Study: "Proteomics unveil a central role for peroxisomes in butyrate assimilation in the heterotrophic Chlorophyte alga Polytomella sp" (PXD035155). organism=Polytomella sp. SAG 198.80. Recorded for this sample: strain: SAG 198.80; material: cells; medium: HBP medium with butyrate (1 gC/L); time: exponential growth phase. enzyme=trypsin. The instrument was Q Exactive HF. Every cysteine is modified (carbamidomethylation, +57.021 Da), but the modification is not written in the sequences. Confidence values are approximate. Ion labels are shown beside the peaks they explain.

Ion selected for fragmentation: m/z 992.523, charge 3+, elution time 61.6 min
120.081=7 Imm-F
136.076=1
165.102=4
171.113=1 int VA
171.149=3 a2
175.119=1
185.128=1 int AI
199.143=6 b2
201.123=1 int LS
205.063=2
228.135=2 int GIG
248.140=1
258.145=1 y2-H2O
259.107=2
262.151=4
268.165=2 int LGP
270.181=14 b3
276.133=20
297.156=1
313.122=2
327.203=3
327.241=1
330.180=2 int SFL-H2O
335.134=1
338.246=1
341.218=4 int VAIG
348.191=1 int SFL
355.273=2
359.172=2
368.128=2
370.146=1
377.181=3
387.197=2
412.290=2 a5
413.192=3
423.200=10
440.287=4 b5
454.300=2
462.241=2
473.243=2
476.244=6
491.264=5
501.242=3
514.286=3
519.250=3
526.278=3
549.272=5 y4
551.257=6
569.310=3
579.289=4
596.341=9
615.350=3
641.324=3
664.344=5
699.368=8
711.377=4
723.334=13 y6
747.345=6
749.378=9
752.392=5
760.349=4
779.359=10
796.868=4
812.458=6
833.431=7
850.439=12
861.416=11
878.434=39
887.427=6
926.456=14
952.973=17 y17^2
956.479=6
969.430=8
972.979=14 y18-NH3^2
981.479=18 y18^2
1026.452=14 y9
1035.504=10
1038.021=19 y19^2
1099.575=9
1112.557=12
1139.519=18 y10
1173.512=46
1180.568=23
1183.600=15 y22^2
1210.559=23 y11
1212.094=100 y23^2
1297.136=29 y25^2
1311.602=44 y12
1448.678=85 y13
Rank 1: VVAIGIGGSFLGPLFVHTALSTDSSCIEK, 99%
Modifications: only the fixed ones
Chemical formula: C134H215N33O41S
Calculated mass: 2974.5474 Da
Bonds covered: 16 of 28
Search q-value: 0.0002
Residues the ladder does not order: G8-F10, P13-V16, S21-D23, C26-K29